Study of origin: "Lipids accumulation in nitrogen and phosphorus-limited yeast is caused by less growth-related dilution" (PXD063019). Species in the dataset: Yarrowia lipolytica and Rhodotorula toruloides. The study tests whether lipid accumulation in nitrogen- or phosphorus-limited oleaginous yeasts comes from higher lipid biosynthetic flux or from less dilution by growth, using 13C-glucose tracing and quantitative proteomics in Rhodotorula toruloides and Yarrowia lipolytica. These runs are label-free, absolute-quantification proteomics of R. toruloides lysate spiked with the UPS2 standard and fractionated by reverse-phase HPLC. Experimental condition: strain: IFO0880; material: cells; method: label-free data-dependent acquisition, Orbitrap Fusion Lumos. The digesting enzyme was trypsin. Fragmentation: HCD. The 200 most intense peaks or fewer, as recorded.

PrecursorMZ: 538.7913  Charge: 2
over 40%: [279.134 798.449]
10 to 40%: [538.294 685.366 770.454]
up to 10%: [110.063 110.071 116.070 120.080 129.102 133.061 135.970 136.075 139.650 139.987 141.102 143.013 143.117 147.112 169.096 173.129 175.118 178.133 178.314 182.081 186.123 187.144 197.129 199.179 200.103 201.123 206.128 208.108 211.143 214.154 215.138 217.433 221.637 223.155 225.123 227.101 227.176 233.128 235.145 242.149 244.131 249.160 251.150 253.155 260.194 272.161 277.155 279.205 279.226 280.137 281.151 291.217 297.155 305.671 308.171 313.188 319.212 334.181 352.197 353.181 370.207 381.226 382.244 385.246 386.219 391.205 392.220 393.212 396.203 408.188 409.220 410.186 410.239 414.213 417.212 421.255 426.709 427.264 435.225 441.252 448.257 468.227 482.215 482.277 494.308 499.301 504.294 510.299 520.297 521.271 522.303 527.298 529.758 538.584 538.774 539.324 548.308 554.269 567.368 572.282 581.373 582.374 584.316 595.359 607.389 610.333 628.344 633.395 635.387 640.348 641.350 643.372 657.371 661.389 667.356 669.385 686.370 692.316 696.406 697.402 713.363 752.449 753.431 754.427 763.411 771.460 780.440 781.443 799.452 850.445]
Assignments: y1 at 182.081; y2 at 279.134; y3 at 392.220; b2 at 251.150; b3 at 414.213; b4 at 527.298; b5 at 628.344; b6 at 685.366; b7 at 798.449; b8^2 at 448.257; b3-H2O at 396.203; b5-H2O at 610.333; b5-H2O^2 at 305.671; b6-H2O at 667.356; b6-H2O^2 at 334.181; b7-H2O at 780.440; a2 at 223.155; a3 at 386.219; a4 at 499.301; a6 at 657.371; a7 at 770.454; int. IT-CO at 187.144; int. IT-H2O at 197.129; int. LP at 211.143; int. IT at 215.138; int. LY-CO at 249.160; int. ITG at 272.161; int. LY at 277.155; int. ITGL at 385.246; int. YITG at 435.225; imm. H at 110.071; imm. Y at 136.075; y2+i at 280.137; b6+i at 686.370; a7+i at 771.460; b7-H2O+i at 781.443; b7+i at 799.452
Best match: HLYITGLPY (prob. 0.99)
PTMs: none
Molecular formula: C53H77N11O13
Calculated mass: 1075.5702 Da
Precursor mass error: -2.0 ppm
Cleavages seen: 7 of 8
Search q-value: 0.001
Precursor neutral mass: 1075.568 Da
Termini: one end was not made by the enzyme